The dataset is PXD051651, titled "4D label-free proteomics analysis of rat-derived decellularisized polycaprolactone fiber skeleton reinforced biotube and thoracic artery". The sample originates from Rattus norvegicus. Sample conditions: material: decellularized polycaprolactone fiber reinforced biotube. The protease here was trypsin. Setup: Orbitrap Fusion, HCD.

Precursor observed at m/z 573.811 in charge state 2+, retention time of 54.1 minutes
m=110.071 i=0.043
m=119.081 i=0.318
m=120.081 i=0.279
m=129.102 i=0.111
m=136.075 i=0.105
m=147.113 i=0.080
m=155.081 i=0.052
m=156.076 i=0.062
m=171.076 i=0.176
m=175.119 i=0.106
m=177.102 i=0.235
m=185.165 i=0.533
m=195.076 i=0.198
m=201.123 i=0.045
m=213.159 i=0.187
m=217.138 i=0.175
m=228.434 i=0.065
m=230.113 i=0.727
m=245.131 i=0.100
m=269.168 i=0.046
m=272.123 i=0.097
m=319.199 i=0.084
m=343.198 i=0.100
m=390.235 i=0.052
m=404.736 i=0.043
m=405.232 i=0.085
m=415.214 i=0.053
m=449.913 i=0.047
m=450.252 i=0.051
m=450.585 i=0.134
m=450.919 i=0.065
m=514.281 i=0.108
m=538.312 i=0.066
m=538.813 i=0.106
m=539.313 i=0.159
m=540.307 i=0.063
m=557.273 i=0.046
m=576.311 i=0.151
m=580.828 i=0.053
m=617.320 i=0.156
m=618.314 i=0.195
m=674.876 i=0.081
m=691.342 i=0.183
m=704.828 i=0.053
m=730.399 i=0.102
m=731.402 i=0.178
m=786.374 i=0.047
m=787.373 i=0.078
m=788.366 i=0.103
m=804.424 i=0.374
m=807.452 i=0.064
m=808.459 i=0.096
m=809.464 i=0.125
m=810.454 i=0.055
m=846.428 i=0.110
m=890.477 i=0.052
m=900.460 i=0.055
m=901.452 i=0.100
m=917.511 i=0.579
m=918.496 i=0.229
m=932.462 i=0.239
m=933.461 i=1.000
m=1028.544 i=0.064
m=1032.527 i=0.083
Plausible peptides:
1) TQILDWAATK (prob. 0.99)
PTMs: none | Molecular formula: C52H83N13O16 | Monoisotopic mass: 1145.6081 Da | Share of listed intensity explained: 28% | Bond coverage: 7 of 9 | Protein's organism: Rattus norvegicus | Residues whose order the peaks leave open: T1-Q2, A8-T9
Ions assigned:
m=110.071 i=0.043 [?]
m=119.081 i=0.318 [?]
m=120.081 i=0.279 [?]
m=129.102 i=0.111 [y1-H2O+]
m=136.075 i=0.105 [?]
m=147.113 i=0.080 [y1+]
m=155.081 i=0.052 [?]
m=156.076 i=0.062 [?]
m=171.076 i=0.176 [?]
m=175.119 i=0.106 [?]
m=177.102 i=0.235 [?]
m=185.165 i=0.533 [?]
m=195.076 i=0.198 [?]
m=201.123 i=0.045 [?]
m=213.159 i=0.187 [?]
m=217.138 i=0.175 [?]
m=228.434 i=0.065 [?]
m=230.113 i=0.727 [b2+]
m=245.131 i=0.100 [?]
m=269.168 i=0.046 [?]
m=272.123 i=0.097 [?]
m=319.199 i=0.084 [y3+]
m=343.198 i=0.100 [b3+]
m=390.235 i=0.052 [y4+]
m=404.736 i=0.043 [?]
m=405.232 i=0.085 [?]
m=415.214 i=0.053 [?]
m=449.913 i=0.047 [?]
m=450.252 i=0.051 [y8-H2O++]
m=450.585 i=0.134 [?]
m=450.919 i=0.065 [?]
m=514.281 i=0.108 [y9-H2O++]
m=538.312 i=0.066 [?]
m=538.813 i=0.106 [?]
m=539.313 i=0.159 [?]
m=540.307 i=0.063 [?]
m=557.273 i=0.046 [?]
m=576.311 i=0.151 [y5+]
m=580.828 i=0.053 [?]
m=617.320 i=0.156 [?]
m=618.314 i=0.195 [?]
m=674.876 i=0.081 [?]
m=691.342 i=0.183 [y6+]
m=704.828 i=0.053 [?]
m=730.399 i=0.102 [?]
m=731.402 i=0.178 [?]
m=786.374 i=0.047 [?]
m=787.373 i=0.078 [?]
m=788.366 i=0.103 [?]
m=804.424 i=0.374 [y7+]
m=807.452 i=0.064 [?]
m=808.459 i=0.096 [?]
m=809.464 i=0.125 [?]
m=810.454 i=0.055 [?]
m=846.428 i=0.110 [?]
m=890.477 i=0.052 [?]
m=900.460 i=0.055 [?]
m=901.452 i=0.100 [?]
m=917.511 i=0.579 [y8+]
m=918.496 i=0.229 [?]
m=932.462 i=0.239 [?]
m=933.461 i=1.000 [?]
m=1028.544 i=0.064 [y9-NH3+]
m=1032.527 i=0.083 [?]